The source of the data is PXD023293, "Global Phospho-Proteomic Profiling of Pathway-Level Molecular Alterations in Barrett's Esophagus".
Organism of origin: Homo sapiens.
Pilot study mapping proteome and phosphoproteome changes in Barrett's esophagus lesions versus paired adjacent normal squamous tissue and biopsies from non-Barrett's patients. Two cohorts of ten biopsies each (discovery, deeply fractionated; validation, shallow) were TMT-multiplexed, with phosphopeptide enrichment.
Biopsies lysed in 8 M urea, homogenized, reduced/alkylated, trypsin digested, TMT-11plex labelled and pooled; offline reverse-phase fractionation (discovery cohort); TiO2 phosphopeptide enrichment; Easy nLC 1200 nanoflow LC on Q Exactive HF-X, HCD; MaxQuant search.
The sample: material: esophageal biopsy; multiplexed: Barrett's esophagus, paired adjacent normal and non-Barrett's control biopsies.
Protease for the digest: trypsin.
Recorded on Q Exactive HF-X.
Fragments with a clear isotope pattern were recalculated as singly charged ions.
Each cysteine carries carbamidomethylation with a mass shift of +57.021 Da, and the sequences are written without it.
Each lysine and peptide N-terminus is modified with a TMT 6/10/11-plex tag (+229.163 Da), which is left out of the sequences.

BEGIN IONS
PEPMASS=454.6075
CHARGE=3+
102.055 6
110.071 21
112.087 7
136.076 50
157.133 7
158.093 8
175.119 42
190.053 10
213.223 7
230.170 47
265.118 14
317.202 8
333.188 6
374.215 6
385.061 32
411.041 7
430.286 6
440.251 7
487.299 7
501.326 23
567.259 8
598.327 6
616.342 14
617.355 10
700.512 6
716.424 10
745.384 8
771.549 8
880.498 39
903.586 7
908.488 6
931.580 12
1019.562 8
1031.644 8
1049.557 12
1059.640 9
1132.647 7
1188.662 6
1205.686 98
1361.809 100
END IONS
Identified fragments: 175.119 [y1], 1019.562 [y6], 700.512 [b2], 771.549 [b3], 931.580 [b4], 1059.640 [b5], 158.093 [y1-NH3], 903.586 [a4], 1031.644 [a5], 1361.809 [precursor], 112.087 [imm(R-NH3)], 230.170 [intact tag]
Top candidate: LKACQQR
Estimated probability: 0.90
Modifications: only the fixed ones
Molecular formula: C52[13C]8H106N16[15N]2O15S
Theoretical neutral mass: 1360.8015 Da
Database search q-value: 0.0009
Organism: Homo sapiens
Order taken from the database: none